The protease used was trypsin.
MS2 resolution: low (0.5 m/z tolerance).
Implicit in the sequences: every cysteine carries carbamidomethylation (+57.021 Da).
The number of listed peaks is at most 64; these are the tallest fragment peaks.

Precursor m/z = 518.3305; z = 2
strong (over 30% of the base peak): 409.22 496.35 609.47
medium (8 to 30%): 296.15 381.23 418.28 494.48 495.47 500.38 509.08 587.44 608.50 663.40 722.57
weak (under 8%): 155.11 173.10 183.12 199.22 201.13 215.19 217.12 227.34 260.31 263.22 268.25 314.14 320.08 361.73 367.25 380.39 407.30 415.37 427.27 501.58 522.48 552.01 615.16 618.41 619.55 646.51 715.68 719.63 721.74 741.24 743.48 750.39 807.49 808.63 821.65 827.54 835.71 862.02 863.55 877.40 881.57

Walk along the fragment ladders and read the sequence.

The precursor sits at m/z 518.3305 with charge 2+, so the neutral mass is 1034.646 Da.

Starting from water plus a proton (19.018), the y series reads from the C-terminus:
y? 268.25: +249.23 = a gap, left open
y? 367.25: +99.00 = V
y? 496.35: +129.10 = E
y? 609.47: +113.12 = L/I
y? 722.57: +113.10 = L/I
y? 835.71: +113.14 = L/I
From the final y ion to the full peptide (MH+): 199.94 = possibly A + E, or L/I + S, or T + V

b series | from N-terminus | start H+ (1.007):
b2 201.13: +200.12 = possibly A + E, or L/I + S, or T + V
b3 314.14: +113.01 = L/I
b4 427.27: +113.13 = L/I
b? 881.57: +454.30 = a gap, left open
Subtract the last b ion from the whole peptide (MH+, less water): 136.07 = a gap, left open

Given the precursor mass, the b ion at 881.57 and the y ion at 268.25 break bonds that are 113.16 apart: L/I

The steps fix <gap 200.12>LLLEVL<gap 136.07>, where a mass stands for residues that they leave open. Read L as L or I.

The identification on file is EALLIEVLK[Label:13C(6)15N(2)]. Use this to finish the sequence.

EA weighs 200.080, for the gap of 200.12.
K[Label:13C(6)15N(2)] weighs 136.109, for the gap of 136.07.
The peptide's calculated mass is 1034.647 Da.

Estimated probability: 0.99
Annotated peaks: 609.47 y5+; 496.35 y4+; 409.22 b4-H2O+ or y7-H2O++; 722.57 y6+; 418.28 y7++; 296.15 b3-H2O+; 522.48 b5-H2O+; 835.71 y7+; 863.55 b8-H2O+; 314.14 b3+; 201.13 b2+; 881.57 b8+; 367.25 y3+; 427.27 b4+; 268.25 y2+; 173.10 a2+; 183.12 b2-H2O+